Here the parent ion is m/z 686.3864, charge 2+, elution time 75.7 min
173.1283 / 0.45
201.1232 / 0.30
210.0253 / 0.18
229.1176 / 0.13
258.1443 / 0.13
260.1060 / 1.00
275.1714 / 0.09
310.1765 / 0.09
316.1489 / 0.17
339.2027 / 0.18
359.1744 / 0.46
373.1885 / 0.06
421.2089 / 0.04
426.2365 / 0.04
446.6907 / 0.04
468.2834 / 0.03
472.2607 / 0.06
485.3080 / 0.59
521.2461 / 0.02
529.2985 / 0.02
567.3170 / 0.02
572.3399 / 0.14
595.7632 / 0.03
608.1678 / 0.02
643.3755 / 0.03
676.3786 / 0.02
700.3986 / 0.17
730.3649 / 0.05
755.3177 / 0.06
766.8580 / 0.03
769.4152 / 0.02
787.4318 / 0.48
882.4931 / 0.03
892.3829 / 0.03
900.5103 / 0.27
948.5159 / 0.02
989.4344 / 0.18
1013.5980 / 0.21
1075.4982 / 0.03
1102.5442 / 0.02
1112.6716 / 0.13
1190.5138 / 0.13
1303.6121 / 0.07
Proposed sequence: MQVILSGASPLQK, probability 0.50; else MQVLLSGASPLQK, probability 0.50
Measured neutral mass: 1370.758 Da
Fragment ions for the leading candidate: b2 = 260.11, y4 = 485.31, y8 = 787.43, b3 = 359.17, internal LS-CO = 173.13, internal LS = 201.12, y9 = 900.51, y10 = 1013.60, internal PLQ = 339.20, y7 = 700.40, y5 = 572.34, y2-NH3 = 258.14, y11 = 1112.67, y2 = 275.17, b4 = 472.26, internal SPLQ = 426.24, y4-NH3 = 468.28, y6 = 643.38, y8-H2O = 769.42

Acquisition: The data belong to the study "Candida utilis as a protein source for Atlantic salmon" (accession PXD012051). The sample is from Salmo salar. Experimental condition: material: blood plasma. For digestion, trypsin was used. Data were collected on Q Exactive.